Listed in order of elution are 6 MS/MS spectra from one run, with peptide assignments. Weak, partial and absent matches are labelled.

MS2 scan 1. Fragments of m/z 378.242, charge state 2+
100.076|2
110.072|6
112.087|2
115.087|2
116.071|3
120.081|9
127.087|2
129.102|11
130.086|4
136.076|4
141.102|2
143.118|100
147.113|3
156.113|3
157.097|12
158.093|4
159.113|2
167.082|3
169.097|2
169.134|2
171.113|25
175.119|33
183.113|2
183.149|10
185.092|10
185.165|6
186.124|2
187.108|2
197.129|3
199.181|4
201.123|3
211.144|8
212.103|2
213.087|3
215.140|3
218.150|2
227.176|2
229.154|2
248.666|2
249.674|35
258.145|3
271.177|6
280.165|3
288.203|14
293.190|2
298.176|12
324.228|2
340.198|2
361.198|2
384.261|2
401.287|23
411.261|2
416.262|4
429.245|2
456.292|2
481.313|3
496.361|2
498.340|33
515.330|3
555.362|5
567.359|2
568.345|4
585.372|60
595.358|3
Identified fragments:
a2	143.118
y5	585.372
y4(2+)	249.674
y4	498.340
y1	175.119
b2	171.113
y3	401.287
y2	288.203
int SP-CO	157.097
int SPL	298.176
int SP	185.092
int PL-CO	183.149
int PL	211.144
y2-NH3	271.177
int LI-CO	199.181
y1-NH3	158.093
y5-NH3	568.345
y4-NH3	481.313
int SPL-H2O	280.165
b3	258.145
int SP-H2O	167.082
y5-H2O	567.359
int VS-CO	159.113
y5(2+)	293.190
int VS	187.108
int LI	227.176
int SPLI	411.261
Imm-R-NH3	112.087
int VS-H2O	169.097
y3-NH3	384.261
int PLI	324.228
ID: AVSPLIR (favoured, 70%)

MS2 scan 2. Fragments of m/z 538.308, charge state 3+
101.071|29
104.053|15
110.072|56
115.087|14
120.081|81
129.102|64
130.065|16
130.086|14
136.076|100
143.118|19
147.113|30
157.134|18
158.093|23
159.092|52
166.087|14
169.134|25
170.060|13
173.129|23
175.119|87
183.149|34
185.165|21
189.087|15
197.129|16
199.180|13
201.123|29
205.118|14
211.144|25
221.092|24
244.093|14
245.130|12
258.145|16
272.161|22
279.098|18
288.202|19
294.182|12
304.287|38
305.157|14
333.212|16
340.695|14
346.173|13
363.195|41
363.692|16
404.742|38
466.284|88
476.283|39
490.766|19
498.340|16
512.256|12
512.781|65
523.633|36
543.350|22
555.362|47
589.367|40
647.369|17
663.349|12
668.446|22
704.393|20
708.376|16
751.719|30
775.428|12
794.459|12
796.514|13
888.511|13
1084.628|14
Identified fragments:
y12(3+)	466.284
y1	175.119
b9(2+)	512.781
y3	363.195
y5	589.367
y4	476.283
y1-NH3	158.093
y6	704.393
b6-NH3	708.376
a2	189.087
y10	1084.628
b5-NH3(2+)	305.157
y3-NH3	346.173
y8	888.511
y7	775.428
b4-NH3	512.256
ID: TDRRPVLADIISTR (secure, 99%)

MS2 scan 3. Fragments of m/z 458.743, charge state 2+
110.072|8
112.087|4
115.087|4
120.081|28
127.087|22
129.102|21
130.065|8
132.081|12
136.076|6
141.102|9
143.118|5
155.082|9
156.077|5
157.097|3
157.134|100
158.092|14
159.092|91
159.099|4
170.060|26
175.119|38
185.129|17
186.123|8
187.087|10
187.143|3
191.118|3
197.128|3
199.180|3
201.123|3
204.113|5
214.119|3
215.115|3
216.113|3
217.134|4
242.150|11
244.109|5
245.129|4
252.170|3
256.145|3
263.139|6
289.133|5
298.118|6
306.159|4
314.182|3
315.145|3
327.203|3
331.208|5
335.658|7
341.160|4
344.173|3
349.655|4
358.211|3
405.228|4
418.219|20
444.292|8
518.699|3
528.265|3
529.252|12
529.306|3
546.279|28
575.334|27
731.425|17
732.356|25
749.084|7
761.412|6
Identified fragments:
a2	157.134
Imm-W	159.092
y1	175.119
y4	546.279
y5	732.356
y3	418.219
b2	185.129
y1-NH3	158.092
y4-NH3	529.252
int GW	244.109
Imm-R-NH3	112.087
y2-NH3	344.173
int WQ	315.145
y4-H2O	528.265
int GW-CO	216.113
ID: ALWQGWR (uncertain, 55%)
Probable co-eluting peptide: ALGVGLVMR (2+, m/z 458.28): b3 242.150, y2 306.159, y3 405.228, y5 575.334, y7 731.425

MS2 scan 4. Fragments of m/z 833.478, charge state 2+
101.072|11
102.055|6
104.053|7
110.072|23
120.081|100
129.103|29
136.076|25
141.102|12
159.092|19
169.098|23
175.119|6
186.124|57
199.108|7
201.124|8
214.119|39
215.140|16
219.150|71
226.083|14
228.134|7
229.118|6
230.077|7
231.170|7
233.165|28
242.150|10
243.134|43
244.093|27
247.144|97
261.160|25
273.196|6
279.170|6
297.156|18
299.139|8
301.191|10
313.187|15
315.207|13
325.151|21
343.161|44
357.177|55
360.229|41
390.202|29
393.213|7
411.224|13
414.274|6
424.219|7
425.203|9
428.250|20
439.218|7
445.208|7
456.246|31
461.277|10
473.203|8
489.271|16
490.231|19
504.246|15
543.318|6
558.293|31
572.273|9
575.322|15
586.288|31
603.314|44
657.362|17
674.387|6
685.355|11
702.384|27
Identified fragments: none
ID: unassigned

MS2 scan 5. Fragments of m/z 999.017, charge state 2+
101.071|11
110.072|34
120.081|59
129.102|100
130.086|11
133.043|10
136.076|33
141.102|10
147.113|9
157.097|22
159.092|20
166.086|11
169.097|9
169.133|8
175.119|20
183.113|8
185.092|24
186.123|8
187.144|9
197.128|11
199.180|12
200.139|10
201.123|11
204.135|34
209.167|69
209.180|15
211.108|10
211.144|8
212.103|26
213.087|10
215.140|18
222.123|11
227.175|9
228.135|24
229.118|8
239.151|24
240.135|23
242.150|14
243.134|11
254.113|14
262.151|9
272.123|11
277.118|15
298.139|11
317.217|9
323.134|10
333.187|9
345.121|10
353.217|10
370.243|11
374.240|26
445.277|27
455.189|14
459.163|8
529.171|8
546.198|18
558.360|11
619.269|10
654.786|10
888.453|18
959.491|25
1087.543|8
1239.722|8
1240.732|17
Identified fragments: none
ID: unknown
Several fragments fit a peptide of similar m/z: SPSC[Carbamidomethyl]NPNPAEVTALIAGLGK (2+, m/z 998.51): y1 147.113, b2 185.092, y2 204.135, b3 272.123, y3 317.217, y4 374.240, y5 445.277, b5 546.198, y6 558.360, y13 1239.722

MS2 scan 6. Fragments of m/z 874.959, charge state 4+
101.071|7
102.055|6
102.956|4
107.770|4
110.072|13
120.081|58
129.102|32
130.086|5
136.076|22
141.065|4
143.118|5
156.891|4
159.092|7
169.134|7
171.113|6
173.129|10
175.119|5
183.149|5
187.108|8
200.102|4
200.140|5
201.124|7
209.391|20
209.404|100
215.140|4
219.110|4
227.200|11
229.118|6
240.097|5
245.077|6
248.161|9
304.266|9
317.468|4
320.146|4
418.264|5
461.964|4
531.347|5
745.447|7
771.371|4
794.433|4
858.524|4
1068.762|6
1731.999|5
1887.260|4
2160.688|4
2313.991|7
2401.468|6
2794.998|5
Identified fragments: none
ID: unknown

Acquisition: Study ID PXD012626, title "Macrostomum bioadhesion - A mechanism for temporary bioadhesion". In terms of species, the sample is from Macrostomum lignano. The sample: strain: DV1. Digest: trypsin. Spectra were recorded on Q Exactive using HCD fragmentation.